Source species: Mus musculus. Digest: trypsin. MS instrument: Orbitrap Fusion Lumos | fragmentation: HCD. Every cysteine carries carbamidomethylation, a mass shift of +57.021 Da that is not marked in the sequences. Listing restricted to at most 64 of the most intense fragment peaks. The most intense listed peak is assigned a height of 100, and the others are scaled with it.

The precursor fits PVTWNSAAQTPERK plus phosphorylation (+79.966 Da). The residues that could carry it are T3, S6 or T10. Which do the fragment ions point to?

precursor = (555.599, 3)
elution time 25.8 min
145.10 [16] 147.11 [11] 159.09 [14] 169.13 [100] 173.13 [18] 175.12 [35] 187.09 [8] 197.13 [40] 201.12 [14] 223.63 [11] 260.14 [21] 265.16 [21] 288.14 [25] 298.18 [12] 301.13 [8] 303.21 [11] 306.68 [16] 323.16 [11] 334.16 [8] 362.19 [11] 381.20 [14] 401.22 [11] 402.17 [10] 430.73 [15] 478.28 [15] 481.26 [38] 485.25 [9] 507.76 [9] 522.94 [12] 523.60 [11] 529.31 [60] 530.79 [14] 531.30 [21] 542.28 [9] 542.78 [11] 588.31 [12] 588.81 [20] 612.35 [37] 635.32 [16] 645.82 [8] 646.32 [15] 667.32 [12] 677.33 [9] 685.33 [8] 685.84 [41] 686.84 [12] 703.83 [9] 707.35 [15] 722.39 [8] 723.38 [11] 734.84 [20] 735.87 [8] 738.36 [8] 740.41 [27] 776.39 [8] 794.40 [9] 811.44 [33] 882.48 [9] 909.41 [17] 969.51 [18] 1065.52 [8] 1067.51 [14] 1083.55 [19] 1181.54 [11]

The modification lies on T10, hence PVTWNSAAQT[Phospho]PERK. T10 accounts for b6 at 685.33 and y7 at 909.41, which S6 cannot do. The modification must be on T10, not on T3, to fit b3 at 298.18, y7 at 909.41 and y9 at 1067.51.

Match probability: 99%
Annotation: y1 (147.11), y2 (303.21), y4 (529.31), y4^2 (265.16), y7 (909.41), y9 (1067.51), y10 (1181.54), y12^2 (734.84), b2 (197.13), b3 (298.18), b6 (685.33), y5-98 (612.35), y5-98^2 (306.68), y6-98 (740.41), y7-98 (811.44), y8-98 (882.48), y9-98 (969.51), y9-98^2 (485.25), y10-98 (1083.55), y10-98^2 (542.28), y11-98^2 (635.32), y12-98^2 (685.84), b6-18 (667.32), b7-18 (738.36), a2 (169.13), prec-98^3 (522.94), internal-VT-28 (173.13), internal-VT (201.12), internal-TW-28 (260.14), internal-TW (288.14), internal-WN (301.13), imm W (159.09), y10-98^2 iso1 (542.78)